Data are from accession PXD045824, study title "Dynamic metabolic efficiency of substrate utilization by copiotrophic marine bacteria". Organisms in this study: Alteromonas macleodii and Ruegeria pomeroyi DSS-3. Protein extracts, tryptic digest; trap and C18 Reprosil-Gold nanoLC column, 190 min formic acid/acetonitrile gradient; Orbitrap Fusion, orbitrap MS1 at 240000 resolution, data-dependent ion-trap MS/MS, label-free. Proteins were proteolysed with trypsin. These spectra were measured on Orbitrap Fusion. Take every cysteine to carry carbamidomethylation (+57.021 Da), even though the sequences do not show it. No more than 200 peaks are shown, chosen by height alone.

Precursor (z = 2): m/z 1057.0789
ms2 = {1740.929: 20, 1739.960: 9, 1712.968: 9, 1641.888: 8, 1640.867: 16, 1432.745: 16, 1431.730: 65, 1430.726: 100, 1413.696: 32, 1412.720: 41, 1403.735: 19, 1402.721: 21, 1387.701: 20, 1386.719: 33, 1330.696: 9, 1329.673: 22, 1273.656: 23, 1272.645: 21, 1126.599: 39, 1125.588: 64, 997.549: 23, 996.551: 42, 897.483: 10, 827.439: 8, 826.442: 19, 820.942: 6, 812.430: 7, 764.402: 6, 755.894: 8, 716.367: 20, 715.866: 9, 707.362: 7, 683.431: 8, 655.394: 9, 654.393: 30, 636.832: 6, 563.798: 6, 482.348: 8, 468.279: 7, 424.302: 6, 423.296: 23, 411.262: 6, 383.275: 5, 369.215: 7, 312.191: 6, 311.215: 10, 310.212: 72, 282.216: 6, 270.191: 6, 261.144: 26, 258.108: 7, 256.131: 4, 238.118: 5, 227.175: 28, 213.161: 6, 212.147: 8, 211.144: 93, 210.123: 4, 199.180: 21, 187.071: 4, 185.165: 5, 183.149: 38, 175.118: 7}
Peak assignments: 261.144 [y2 +IE], 683.431 [y6], 1402.721 [y13], 270.191 [b2 +RI], 383.275 [b3 +L], 482.348 [b4 +V], 654.393 [b6 +GD], 826.442 [b8 +GD], 897.483 [b9 +A], 996.551 [b10 +V], 1125.588 [b11 +E], 1272.645 [b12 +F], 636.832 [b12^2+], 1329.673 [b13 +G], 1430.726 [b14 +T], 715.866 [b14^2+], 764.402 [b15^2+ +P], 1640.867 [b16 +L], 820.942 [b16^2+], 1739.960 [b17 +V], 1412.720 [b14-H2O], 1413.696 [b14-NH3], 707.362 [b14-NH3^2+], 755.894 [b15-NH3^2+], 812.430 [b16-NH3^2+], 183.149 [int(PL-CO)], 185.165 [int(LV-CO)], 187.071 [int(DA)], 199.180 [int(IL-CO)], 211.144 [int(PL)], 213.161 [int(LV)], 227.175 [int(IL)], 238.118 [int(GTP-H2O)], 256.131 [int(GTP)], 310.212 [int(PLV)], 312.191 [int(TPL)], 369.215 [int(GTPL)], 411.262 [int(TPLV)], 423.296 [int(PLVI)], 212.147 [int(PL) M+1], 311.215 [int(PLV) M+1], 424.302 [int(PLVI) M+1], 655.394 [b6 M+1], 827.439 [b8 M+1], 997.549 [b10 M+1], 1126.599 [b11 M+1], 1273.656 [b12 M+1], 1403.735 [y13 M+1], 1431.730 [b14 M+1], 1432.745 [b14 M+2]
Putative IDs:
1. RILVGDGDAVEFGTPLVIIE - 99%
Mods: none | Elemental formula: C96H157N23O30 | Calculated mass: 2112.1467 Da | Mass error: -1.6 ppm | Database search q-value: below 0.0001 | Observed mass: 2112.143 Da | Order not shown by the fragments: R1-I2, G5-D6, I19-E20